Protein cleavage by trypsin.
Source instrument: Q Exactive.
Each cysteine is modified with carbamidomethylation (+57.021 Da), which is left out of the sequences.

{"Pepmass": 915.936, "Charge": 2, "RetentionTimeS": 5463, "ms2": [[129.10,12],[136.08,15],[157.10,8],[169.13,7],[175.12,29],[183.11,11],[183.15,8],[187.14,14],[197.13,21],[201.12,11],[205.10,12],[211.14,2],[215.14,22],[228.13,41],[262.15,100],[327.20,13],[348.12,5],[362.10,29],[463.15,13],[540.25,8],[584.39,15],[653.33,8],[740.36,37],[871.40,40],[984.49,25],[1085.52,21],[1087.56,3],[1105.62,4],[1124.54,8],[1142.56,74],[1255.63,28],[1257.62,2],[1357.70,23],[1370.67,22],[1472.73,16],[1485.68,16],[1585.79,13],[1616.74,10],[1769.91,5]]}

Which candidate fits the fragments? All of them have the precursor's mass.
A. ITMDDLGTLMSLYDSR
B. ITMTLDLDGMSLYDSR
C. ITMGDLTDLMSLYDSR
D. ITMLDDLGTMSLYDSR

Which one? A, ITMDDLGTLMSLYDSR.

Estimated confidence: very high
Fragment ions: y1 = 175.12, y2 = 262.15, y4 = 540.25, y5 = 653.33, y6 = 740.36, y7 = 871.40, y8 = 984.49, y9 = 1085.52, y10 = 1142.56, y11 = 1255.63, y12 = 1370.67, y13 = 1485.68, y14 = 1616.74, b2 = 215.14, y10-H2O = 1124.54, b2-H2O = 197.13, a2 = 187.14, internal SL-H2O = 183.11, internal SL = 201.12, internal TMD = 348.12, internal MDD = 362.10, internal TMDD = 463.15, imm. Y = 136.08